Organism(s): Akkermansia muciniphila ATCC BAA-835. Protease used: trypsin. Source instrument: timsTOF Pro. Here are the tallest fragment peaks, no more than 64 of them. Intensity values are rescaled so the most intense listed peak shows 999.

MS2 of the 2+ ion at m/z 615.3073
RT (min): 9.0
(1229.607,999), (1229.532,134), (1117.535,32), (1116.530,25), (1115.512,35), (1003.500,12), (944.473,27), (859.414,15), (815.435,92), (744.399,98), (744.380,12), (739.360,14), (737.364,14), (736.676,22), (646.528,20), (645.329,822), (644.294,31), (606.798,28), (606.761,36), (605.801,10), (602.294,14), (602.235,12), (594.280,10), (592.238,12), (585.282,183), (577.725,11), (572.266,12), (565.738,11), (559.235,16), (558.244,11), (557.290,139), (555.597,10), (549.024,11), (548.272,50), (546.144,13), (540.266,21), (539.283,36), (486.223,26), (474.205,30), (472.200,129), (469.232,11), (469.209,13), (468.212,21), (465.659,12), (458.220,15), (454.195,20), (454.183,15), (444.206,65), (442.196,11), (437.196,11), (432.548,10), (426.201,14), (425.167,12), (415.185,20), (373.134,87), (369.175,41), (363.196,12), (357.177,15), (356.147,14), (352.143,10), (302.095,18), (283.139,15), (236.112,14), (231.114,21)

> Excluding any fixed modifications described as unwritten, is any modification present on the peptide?
Affirmative: deamidation on N2.

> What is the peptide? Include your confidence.
IN[+0.9840]GEAVPGQSTR, probability 98%

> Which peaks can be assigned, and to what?
283.139 is PGQ internal; 302.095 is N[+0.9840]GE internal; 357.177 is GEAV internal; 363.196 is y3; 373.134 is N[+0.9840]GEA internal; 415.185 is b4; 458.220 is a5; 468.212 is b5-H2O; 486.223 is b5; 548.272 is y5; 557.290 is a6; 585.282 is b6; 606.798 is p-NH3(2+); 645.329 is y6; 739.360 is b8; 744.399 is y7; 815.435 is y8; 944.473 is y9; 1116.530 is y11; 1117.535 is y11 iso1; 1229.607 is p